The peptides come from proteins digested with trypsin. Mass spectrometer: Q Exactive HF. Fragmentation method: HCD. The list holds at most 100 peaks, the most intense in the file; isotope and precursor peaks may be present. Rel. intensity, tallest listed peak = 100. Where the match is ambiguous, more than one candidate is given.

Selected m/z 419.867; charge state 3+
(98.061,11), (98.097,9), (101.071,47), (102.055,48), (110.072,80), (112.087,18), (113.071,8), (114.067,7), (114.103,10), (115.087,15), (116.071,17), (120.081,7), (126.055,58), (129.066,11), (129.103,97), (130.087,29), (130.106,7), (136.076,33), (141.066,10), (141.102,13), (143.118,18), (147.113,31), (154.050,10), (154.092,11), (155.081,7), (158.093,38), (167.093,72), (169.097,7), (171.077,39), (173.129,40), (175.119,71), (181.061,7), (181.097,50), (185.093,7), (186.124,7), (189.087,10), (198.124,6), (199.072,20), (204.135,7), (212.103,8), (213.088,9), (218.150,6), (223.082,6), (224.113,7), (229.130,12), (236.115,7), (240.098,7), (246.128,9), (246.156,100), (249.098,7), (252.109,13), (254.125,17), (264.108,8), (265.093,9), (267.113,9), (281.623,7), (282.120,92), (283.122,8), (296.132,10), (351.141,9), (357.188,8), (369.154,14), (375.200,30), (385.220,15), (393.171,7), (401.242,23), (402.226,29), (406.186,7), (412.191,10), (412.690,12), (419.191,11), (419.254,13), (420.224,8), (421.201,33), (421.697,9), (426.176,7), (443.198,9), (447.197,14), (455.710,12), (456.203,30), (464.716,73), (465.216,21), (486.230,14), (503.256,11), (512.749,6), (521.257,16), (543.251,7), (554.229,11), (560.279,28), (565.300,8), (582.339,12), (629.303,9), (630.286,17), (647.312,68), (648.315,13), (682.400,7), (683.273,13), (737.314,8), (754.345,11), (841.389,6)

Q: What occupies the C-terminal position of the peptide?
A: Arginine, i.e. R.

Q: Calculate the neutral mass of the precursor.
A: 1256.579 Da [(m/z − 1.00728) × 3].

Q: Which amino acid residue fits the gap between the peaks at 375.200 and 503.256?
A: The gap is 128.056, which matches glutamine (Q), residue mass 128.059.

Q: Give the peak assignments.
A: y1 +R (175.12) | y2 +A (246.16) | y3 +E (375.20) | y4 +Q (503.26) | y5 +G (560.28) | y6 +S (647.31) | y7 +H[Carbamidomethyl] (841.39) | y8 2+ +S (464.72) | y9 2+ +L (521.26) | y1-NH3 (158.09) | y2-NH3 (229.13) | y3-H2O (357.19) | y4-NH3 (486.23) | y5-NH3 (543.25) | y6-H2O (629.30) | y6-NH3 (630.29) | y7-H2O 2+ (412.19) | y7-NH3 2+ (412.69) | y8-H2O 2+ (455.71) | y8-NH3 2+ (456.20) | y9-NH3 2+ (512.75) | b2-H2O (199.07) | b7-H2O (737.31) | a1 (102.06) | a2 (189.09) | SH[Carbamidomethyl]S-H2O internal (351.14) | SH[Carbamidomethyl]S internal (369.15) | SH[Carbamidomethyl]SG internal (426.18) | imm Q (101.07) | imm H (110.07) | imm R-NH3 (112.09) | y8 2+ isotope (465.22) | y6 isotope (648.32)

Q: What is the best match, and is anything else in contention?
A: ESLSH[Carbamidomethyl]SGQEAR
Estimated confidence: 90%

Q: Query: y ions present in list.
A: y1, y2, y3, y4, y5, y6, y7, y8 and y9.

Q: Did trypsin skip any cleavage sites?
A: None.

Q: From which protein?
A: (thale cress) hypothetical protein (AT9943_LOCUS9247, A0A7G2EGW6), residues 464 to 474; it is shared, with other genes numbering 5.

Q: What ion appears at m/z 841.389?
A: For m/z 841.389, the assignment is y7: the last 7 residues (HSGQEAR), charge 1+.